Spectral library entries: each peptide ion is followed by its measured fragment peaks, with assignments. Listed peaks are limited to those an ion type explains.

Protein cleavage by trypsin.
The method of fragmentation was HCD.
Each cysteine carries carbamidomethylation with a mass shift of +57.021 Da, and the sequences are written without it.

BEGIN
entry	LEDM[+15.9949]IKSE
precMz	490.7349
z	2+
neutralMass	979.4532
peak	Ion m/z	norm. int.	Ion
1	148.060	18.7	y1
2	215.139	100.0	a2
3	235.092	17.9	y2
4	243.134	45.2	b2
5	363.187	38.4	y3
6	376.154	18.6	internal DM[+15.9949]I
7	476.275	17.6	y4
8	623.306	13.2	y5
9	674.335	20.6	y6-CH4SO
10	729.351	75.6	b6-NH3
11	738.334	69.9	y6
12	769.403	92.2	b7-CH4SO
13	803.372	11.6	y7-CH4SO
14	849.365	14.1	y7-H2O
15	867.374	32.9	y7
END
Match confidence: 99%